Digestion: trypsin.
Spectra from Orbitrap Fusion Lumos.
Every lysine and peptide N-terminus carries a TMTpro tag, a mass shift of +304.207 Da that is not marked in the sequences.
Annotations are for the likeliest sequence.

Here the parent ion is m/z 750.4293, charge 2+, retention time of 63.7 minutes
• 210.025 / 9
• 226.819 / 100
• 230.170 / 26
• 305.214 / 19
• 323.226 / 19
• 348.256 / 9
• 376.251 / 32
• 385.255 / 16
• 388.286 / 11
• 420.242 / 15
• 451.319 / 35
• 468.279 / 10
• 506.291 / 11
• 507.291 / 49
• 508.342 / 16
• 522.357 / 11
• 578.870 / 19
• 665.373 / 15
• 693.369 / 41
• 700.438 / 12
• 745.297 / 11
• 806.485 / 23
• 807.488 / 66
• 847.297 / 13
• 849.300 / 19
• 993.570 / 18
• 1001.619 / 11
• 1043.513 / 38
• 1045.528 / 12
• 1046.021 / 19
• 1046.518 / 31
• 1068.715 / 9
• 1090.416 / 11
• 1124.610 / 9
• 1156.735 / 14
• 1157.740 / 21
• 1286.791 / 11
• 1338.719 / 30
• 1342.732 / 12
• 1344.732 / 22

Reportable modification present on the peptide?
Modifications to report: none.

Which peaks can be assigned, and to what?
451.319 y(1)
522.357 y(2)
807.488 y(5)
993.570 y(6)
1124.610 y(7)
376.251 b(1)
507.291 b(2)
693.369 b(3)
348.256 a(1)
665.373 a(3)
305.214 cleaved tag

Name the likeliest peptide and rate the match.
#1 AMWPSTAK	very strong